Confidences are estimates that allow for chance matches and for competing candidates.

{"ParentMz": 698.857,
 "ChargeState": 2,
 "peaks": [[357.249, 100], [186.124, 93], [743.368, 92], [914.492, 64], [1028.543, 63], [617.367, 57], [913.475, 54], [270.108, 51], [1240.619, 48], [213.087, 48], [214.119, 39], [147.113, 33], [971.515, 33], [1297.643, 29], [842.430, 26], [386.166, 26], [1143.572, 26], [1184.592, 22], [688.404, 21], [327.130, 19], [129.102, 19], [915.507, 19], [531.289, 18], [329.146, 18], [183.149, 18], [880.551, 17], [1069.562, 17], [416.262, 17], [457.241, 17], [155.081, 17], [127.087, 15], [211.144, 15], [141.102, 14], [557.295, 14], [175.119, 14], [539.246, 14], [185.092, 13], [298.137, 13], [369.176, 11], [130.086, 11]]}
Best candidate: VGPDGGPEAPYPLK - very strong
Elemental formula: C64H97N15O20; Calculated monoisotopic mass: 1395.7034 Da; Source protein: Riboflavin kinase (BJF96_g2902, A0A366P7M9); Position in protein: 14-27; Organism: Verticillium dahliae; Neutral mass: 1395.699 Da
Annotation: 357.249 y3+ | 914.492 y8+ | 1028.543 y10+ | 617.367 y5+ | 270.108 int. GPD | 1240.619 y12+ | 213.087 int. PD | 147.113 y1+ | 971.515 y9+ | 1297.643 y13+ | 1143.572 y11+ | 688.404 y6+ | 327.130 int. GPDG | 129.102 a2+ | 183.149 int. PL-CO | 155.081 int. GP | 127.087 int. GP-CO | 211.144 int. PL | 185.092 int. PD-CO | 298.137 int. PEA | 369.176 b4+ | 130.086 y1-NH3+

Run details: Taxonomy: Verticillium dahliae JR2. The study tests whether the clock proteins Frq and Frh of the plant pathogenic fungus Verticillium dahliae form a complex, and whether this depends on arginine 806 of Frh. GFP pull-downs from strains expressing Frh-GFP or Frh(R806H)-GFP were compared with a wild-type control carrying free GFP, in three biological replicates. Mycelia grown 2 days in simulated xylem medium in light; GFP-trap pull-down; chloroform-methanol extraction; trypsin digestion with RapiGest; StageTip cleanup; LC-MS/MS on Q Exactive HF (HCD); MaxQuant/Perseus label-free analysis. Proteins were digested with trypsin. Measured on Q Exactive HF. Fragments with a clear isotope pattern were recalculated as singly charged ions.